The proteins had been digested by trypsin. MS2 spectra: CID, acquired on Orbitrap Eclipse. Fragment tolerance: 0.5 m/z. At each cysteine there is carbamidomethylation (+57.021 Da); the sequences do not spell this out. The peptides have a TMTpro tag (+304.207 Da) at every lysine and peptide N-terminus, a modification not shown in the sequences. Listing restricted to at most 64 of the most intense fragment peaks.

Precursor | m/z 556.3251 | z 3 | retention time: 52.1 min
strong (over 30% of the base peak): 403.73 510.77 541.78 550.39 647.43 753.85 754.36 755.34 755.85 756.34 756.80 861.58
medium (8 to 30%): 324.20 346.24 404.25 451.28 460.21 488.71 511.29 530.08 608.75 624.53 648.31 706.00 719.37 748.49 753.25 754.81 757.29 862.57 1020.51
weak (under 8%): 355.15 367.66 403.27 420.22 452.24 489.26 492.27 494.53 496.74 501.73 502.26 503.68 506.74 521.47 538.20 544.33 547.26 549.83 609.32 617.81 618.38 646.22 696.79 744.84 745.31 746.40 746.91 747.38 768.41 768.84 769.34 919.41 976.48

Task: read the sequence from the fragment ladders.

In neutral form, the 3+ precursor at m/z 556.3251 has a mass of 1665.953 Da.

y ions in order from the C-terminus, measured from water plus a proton (19.018):
y1 451.28: +432.26 = K(+304.21)
y2 550.39: +99.11 = V
y3 647.43: +97.04 = P
y4 748.49: +101.06 = T
y5 861.58: +113.09 = L/I
Mass difference, last y ion to MH+: 805.38 = residues left unassigned

The b ions, taken from the N-terminus, build up from a proton (1.007):
b1 420.22: +419.21 = D with the terminal +304.21
b(n) 919.41: +499.19 = residues left unassigned
b(n) 1020.51: +101.10 = T
What remains between the final b ion and the whole peptide (MH+, less water)? 628.44 = residues left unassigned

Between the cleavages of b 420.22 and y 861.58, by the precursor mass: 386.17 = residues left unassigned

Putting the steps together: D<386.17>LTPVK. This is not a full sequence. Read L as L or I.

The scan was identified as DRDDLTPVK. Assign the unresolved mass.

Gap 386.17 -> RDD (386.155)
Its calculated mass is 1665.955 Da, and the precursor gives 1665.953.

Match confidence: 99%
Ion assignments: y3 2+ 324.20 | b3 2+ 346.24 | b4 2+ 403.73 | b1 420.22 | y1 451.28 | y1 isotope 452.24 | b5 2+ 460.21 | y6 2+ 488.71 | b6 2+ 510.77 | y2 550.39 | b8 2+ 608.75 | y8 2+ 624.53 | y3 647.43 | y3 isotope 648.31 | y4 748.49 | y5 861.58 | y5 isotope 862.57 | b5 919.41 | b6 1020.51